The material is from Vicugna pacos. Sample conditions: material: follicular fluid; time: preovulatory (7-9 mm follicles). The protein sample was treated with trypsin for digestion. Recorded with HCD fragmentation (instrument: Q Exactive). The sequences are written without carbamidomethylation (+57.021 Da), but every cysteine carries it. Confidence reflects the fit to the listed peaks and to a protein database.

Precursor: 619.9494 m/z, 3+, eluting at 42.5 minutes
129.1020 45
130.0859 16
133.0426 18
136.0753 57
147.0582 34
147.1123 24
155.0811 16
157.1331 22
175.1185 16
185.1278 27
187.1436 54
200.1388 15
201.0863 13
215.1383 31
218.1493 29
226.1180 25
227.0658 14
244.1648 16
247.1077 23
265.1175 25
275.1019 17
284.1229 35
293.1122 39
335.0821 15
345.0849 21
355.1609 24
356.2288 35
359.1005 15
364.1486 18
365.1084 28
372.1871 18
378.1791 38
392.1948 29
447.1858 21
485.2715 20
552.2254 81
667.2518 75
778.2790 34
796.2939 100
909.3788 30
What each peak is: y1 +K 147.1123, y2 +A 218.1493, y3 +C 378.1791, y5 +EC 667.2518, y6 +E 796.2939, y7 +L 909.3788, b2 +LA 185.1278, b3 +K(carb) 356.2288, b4 +E 485.2715, y1-H2O 129.1020, y1-NH3 130.0859, y2-H2O 200.1388, y6-H2O 778.2790, a2 157.1331, int(TL-CO) 187.1436, int(EA) 201.0863, int(TL) 215.1383, int(EY-CO) 265.1175, int(EY-H2O) 275.1019, int(EY) 293.1122, int(YEA) 364.1486, int(AK(carb)E) 372.1871, imm(C(cam)) 133.0426, imm(Y) 136.0753
Candidate: LAK(carb)EYEATLEECCAK (0.90)
Modified residues: carbamylation on K3
Chemical formula: C77H124N20O29S2
Precursor error: -1.1 ppm
Share of listed intensity explained: 66%
Bond coverage: 9 of 14
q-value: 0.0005
From protein: Albumin (ALB, P02769)
Location: 372-386
Protein's organism: Bos taurus
Order taken from the database: L1-A2, Y5-T8, E11-C12